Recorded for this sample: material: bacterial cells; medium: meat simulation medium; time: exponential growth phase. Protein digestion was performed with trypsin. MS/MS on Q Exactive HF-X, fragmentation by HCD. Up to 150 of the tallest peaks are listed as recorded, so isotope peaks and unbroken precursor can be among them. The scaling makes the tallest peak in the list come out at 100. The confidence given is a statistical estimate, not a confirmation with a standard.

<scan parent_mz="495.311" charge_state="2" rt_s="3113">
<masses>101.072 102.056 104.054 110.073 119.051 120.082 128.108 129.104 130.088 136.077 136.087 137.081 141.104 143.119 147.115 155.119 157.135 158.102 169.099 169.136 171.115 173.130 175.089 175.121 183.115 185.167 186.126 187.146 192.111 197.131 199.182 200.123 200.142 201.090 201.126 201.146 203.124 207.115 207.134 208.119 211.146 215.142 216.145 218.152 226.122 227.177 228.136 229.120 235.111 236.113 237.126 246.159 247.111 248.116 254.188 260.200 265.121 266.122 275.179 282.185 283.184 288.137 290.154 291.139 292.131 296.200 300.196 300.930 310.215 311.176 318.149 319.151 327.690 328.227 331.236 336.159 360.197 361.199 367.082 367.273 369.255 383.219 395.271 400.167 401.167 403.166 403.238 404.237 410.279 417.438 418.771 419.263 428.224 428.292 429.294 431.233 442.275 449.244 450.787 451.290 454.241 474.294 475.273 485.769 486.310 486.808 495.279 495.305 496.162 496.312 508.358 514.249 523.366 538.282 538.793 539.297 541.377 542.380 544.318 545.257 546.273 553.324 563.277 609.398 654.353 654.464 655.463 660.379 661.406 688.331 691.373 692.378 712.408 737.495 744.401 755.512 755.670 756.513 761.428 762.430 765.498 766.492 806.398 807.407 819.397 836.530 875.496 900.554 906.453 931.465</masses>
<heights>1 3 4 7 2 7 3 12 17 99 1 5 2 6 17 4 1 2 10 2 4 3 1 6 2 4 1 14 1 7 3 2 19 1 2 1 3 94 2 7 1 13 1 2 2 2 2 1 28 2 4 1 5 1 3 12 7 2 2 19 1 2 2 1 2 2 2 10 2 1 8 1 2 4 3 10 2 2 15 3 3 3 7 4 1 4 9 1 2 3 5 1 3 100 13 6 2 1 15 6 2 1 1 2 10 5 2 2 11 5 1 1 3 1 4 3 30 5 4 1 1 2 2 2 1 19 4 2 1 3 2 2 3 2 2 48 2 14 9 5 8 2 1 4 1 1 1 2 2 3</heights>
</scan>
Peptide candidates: {"AYTLIPAIK": 0.99}
PTMs: none; Formula: C48H80N10O12; Theoretical neutral mass: 988.5957 Da; Explained intensity: 71%; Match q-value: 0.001; Specificity: one end was not made by the enzyme; Stretches of unproven order: A1-Y2
What each peak is: 129.10 y1-H2O | 130.09 y1-NH3 | 136.08 Imm-Y | 137.08 Imm-Y M+1 | 141.10 internal-PA-CO | 147.12 y1 | 169.10 internal-PA | 187.15 internal-TL-CO | 197.13 internal-TL-H2O | 199.18 internal-LI-CO | 207.12 a2 | 208.12 a2 M+1 | 211.15 internal-IP | 215.14 internal-TL | 216.15 internal-TL M+1 | 227.18 internal-LI | 235.11 b2 | 236.11 b2 M+1 | 237.13 internal-YT-CO | 247.11 internal-YT-H2O | 248.12 internal-YT-H2O M+1 | 260.20 y2 | 265.12 internal-YT | 266.12 internal-YT M+1 | 282.19 internal-IPA | 310.22 internal-TLI-H2O | 318.15 b3-H2O | 319.15 b3-H2O M+1 | 328.23 internal-TLI | 331.24 y3 | 336.16 b3 | 369.26 y7-H2O^2+ | 395.27 internal-LIPA | 410.28 y4-H2O | 428.29 y4 | 429.29 y4 M+1 | 431.23 b4-H2O | 449.24 b4 | 450.79 y8-H2O^2+ | 451.29 y8-H2O^2+ M+1 | 486.31 precursor-H2O^2+ | 486.81 precursor-H2O^2+ M+1 | 541.38 y5 | 542.38 y5 M+1 | 544.32 b5-H2O | 654.46 y6 | 655.46 y6 M+1 | 712.41 b7-H2O | 737.50 y7-H2O | 755.51 y7 | 756.51 y7 M+1